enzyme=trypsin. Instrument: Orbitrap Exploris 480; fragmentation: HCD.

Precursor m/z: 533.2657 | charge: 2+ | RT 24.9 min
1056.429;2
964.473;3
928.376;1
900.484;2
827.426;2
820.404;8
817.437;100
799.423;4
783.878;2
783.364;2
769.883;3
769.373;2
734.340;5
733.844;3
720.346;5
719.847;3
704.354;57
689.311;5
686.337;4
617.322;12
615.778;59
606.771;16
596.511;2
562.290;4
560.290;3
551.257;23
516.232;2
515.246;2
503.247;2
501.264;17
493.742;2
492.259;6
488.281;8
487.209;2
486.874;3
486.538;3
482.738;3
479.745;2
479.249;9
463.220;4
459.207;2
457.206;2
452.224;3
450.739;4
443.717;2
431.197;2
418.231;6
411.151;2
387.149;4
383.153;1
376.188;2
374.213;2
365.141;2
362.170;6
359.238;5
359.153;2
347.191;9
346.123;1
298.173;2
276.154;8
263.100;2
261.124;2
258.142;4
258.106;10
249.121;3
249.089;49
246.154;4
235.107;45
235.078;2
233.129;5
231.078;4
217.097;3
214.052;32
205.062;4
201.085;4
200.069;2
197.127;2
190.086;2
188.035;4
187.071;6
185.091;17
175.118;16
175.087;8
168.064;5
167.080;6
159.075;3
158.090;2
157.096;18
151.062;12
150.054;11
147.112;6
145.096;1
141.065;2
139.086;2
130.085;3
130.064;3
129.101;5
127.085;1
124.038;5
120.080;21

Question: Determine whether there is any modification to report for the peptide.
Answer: Yes, modified as follows: oxidation on M2.

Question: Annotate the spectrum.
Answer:
y1 +R	175.118
y2 +A	246.154
y3 +L	359.238
y4 +E	488.281
y5 +E	617.322
y6 +S	704.354
y7 +L	817.437
y8 +M[+15.9949]	964.473
y8^2+	482.738
b2 +TM[+15.9949]	249.089
b3 +L	362.170
y1-NH3	158.090
y6-H2O	686.337
y7-H2O	799.423
y8-CH4SO^2+	450.739
b2-CH4SO	185.091
b2-H2O	231.078
b3-CH4SO	298.173
b4-H2O	431.197
precursor-CH4SO^2+	501.264
internal-SEE	346.123
internal-LSEE	459.207

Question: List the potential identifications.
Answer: TM[+15.9949]LSEELAR
Confidence: almost certain